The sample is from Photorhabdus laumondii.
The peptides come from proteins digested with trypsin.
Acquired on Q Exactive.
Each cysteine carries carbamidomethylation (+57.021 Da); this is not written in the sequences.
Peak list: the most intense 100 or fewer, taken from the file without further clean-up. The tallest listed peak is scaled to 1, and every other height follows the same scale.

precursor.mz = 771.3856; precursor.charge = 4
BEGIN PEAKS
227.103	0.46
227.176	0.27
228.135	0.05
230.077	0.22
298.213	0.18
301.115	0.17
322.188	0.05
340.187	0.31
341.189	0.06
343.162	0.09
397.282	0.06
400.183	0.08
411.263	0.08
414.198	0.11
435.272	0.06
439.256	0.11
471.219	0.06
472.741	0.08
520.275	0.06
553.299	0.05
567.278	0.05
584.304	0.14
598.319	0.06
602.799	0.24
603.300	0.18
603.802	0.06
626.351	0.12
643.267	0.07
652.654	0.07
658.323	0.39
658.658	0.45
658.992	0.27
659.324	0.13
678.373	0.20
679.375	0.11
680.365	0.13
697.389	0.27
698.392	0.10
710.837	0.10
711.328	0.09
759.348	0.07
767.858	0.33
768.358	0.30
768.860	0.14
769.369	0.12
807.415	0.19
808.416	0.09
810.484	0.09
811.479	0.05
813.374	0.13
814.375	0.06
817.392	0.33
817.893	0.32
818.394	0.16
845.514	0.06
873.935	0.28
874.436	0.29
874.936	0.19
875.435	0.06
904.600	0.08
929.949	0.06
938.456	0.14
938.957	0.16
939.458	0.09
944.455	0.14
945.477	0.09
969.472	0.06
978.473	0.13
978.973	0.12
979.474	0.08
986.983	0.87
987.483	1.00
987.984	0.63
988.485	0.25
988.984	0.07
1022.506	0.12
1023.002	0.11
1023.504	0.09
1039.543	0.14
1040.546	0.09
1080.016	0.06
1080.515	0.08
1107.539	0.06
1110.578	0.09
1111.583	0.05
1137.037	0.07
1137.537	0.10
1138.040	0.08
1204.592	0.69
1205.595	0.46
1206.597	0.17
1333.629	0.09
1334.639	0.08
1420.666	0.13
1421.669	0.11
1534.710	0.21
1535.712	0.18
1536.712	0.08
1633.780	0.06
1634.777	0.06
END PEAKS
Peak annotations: 987.48 y16++ M+1 | 986.98 y16++ | 1204.59 y9 | 987.98 y16++ M+2 | 1205.60 y9 M+1 | 227.10 internal PE | 658.66 y16+++ M+1 | 658.32 y16+++ | 767.86 y12++ | 817.39 y13++ | 817.89 y13++ M+1 | 340.19 internal PEL | 768.36 y12++ M+1 | 874.44 y14++ M+1 | 873.94 y14++ | 658.99 y16+++ M+2 | 697.39 b7 | 227.18 b2 | 988.49 y16++ M+3 | 602.80 y9++ | 230.08 internal ND | 1534.71 y12 | 678.37 y5 | 807.42 y6 | 874.94 y14++ M+2 | 298.21 b3 | 603.30 y9++ M+1 | 1535.71 y12 M+1 | 301.12 internal NDA | 1206.60 y9 M+2 | 938.96 y15++ M+1 | 818.39 y13++ M+2 | 1039.54 b10 | 938.46 y15++ | 768.86 y12++ M+2 | 1420.67 y11 | 978.47 y16-NH3++ | 659.32 y16+++ M+3 | 680.37 b7-NH3 | 978.97 y16-NH3++ M+1 | 626.35 b6 | 769.37 y12++ M+3 | 1022.51 y17++ | 679.38 y5 M+1 | 414.20 internal NDAL | 1023.00 y17++ M+1 | 439.26 internal PELV | 1421.67 y11 M+1 | 710.84 y11++ | 698.39 b7 M+1 | 1137.54 y19++ M+1 | 939.46 y15++ M+2 | 808.42 y6 M+1 | 1023.50 y17++ M+2 | 1040.55 b10 M+1 | 1110.58 b11 | 1333.63 y10 | 343.16 internal LND | 711.33 y11++ M+1 | 1536.71 y12 M+2 | 1138.04 y19++ M+2 | 400.18 internal AVND | 1080.52 y18++ M+1 | 979.47 y16-NH3++ M+2 | 472.74 y7++ | 1334.64 y10 M+1 | 1137.04 y19++ | 759.35 y12-NH3++ | 397.28 b4 | 603.80 y9++ M+2 | 1633.78 y13 | 1634.78 y13 M+1 | 1107.54 y8 | 1080.02 y18++ | 875.44 y14++ M+3 | 341.19 internal PEL M+1 | 435.27 y3 | 929.95 y15-NH3++ | 322.19 y2 | 1111.58 b11 M+1 | 228.14 internal LN | 553.30 internal PELVN
Peptide matches:
  IIAVNDALNDAPELVNSEPYHEGWLFR, 99%
Calculated mass: 3081.5196 Da; Mass error: -2.0 ppm; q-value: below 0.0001; Precursor neutral mass: 3081.513 Da; Order not shown by the fragments: N5-D6, G23-W24, F26-R27